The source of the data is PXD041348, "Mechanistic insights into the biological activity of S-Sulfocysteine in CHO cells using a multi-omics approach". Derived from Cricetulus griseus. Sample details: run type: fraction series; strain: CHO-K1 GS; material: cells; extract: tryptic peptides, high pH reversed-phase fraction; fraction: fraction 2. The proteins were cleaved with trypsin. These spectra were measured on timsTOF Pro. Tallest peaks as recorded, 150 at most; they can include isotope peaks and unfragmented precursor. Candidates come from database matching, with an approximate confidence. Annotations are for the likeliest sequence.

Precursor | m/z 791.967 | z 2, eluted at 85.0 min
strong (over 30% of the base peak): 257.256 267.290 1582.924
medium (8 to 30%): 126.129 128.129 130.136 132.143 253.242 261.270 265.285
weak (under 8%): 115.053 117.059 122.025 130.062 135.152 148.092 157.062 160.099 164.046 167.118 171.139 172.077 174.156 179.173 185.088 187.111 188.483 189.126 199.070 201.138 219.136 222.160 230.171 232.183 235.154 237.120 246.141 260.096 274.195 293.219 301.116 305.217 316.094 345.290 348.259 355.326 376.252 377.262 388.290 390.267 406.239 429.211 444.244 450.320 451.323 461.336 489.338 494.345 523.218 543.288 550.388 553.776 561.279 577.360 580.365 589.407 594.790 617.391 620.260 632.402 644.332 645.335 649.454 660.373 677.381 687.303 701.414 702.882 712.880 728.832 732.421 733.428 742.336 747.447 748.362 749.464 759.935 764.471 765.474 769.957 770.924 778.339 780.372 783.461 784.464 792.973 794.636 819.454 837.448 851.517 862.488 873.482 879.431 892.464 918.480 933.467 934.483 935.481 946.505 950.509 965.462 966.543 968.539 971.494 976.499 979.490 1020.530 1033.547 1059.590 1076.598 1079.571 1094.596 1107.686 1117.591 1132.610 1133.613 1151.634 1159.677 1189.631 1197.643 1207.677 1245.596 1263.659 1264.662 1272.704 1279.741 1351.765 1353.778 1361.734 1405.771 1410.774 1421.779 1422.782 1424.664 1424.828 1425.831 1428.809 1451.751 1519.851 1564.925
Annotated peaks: 451.32 is y1, 550.39 is y2, 649.45 is y3, 851.52 is y5, 966.54 is y6, 1094.60 is y7, 1207.68 is y8, 376.25 is b1, 489.34 is b2, 617.39 is b3, 732.42 is b4, 819.45 is b5, 934.48 is b6, 1033.55 is b7, 1132.61 is b8, 747.45 is y4-NH3, 1076.60 is y7-H2O, 348.26 is a1, 461.34 is a2, 589.41 is a3, 783.46 is precursor-NH3 2+, 1582.92 is precursor, 305.22 is whole tag, 126.13 is reporter, 128.13 is reporter, 130.14 is reporter, 132.14 is reporter, 135.15 is reporter, 733.43 is b4 M+1, 935.48 is b6 M+1, 1133.61 is b8 M+1
Top candidate: (tmtpro)-ALQDSDVVK(tmtpro) (0.90)
Chemical formula: C57[13C]14H121N13[15N]4O22
Explained intensity: 53%
Bond coverage: 8 of 8
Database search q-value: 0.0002
Protein's organism: Cricetulus griseus
Neutral mass: 1581.919 Da
Residues the ladder does not order: none